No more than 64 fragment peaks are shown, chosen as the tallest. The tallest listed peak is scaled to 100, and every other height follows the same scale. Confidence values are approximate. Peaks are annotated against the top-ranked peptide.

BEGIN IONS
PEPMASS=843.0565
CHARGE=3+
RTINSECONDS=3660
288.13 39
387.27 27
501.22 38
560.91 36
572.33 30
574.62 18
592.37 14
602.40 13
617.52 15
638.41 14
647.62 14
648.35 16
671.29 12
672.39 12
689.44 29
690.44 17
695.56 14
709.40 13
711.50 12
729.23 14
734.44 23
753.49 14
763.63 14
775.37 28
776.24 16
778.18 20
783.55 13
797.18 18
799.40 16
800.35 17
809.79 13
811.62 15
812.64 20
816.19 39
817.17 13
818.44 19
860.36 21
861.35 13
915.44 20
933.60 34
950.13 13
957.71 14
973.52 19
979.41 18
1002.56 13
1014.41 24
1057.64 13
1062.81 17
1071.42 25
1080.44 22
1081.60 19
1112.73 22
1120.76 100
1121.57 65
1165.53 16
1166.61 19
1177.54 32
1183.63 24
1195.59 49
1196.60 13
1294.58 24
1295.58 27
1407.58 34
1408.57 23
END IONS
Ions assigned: {"288.13": "y2", "387.27": "y3", "501.22": "y4", "572.33": "y5", "709.40": "y6", "860.36": "y7", "973.52": "y8", "560.91": "y9²⁺", "617.52": "y10²⁺", "763.63": "y12²⁺", "1057.64": "y17²⁺", "671.29": "b6", "800.35": "b7", "915.44": "b8", "1165.53": "b10", "1294.58": "b11", "647.62": "b11²⁺", "1407.58": "b12", "1014.41": "b17²⁺", "1071.42": "b18²⁺", "1120.76": "b19²⁺", "861.35": "y7 isotope", "1408.57": "b12 isotope"}
What it could be:
  ADARQEEDSYEIFIC(+47.98)HANVIR, probability 0.90
Modified residues: trioxidation on C15
Elemental formula: C106H163N31O39S
Matched intensity: 41%
From protein: Serine/threonine-protein phosphatase PGAM5, mitochondrial (Pgam5, Q8BX10)
Position in protein: 214-234
Protein's organism: Mus musculus

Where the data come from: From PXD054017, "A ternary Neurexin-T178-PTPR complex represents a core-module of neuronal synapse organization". The study's record names Mus musculus and Rattus norvegicus. Sample conditions: material: brain membrane fraction; treatment: affinity purification with anti-NRX1-3; method: Orbitrap Elite, CID top10. The digestion used trypsin. Method used for fragmentation: CID. Expect fragment mass errors of up to 0.5 m/z.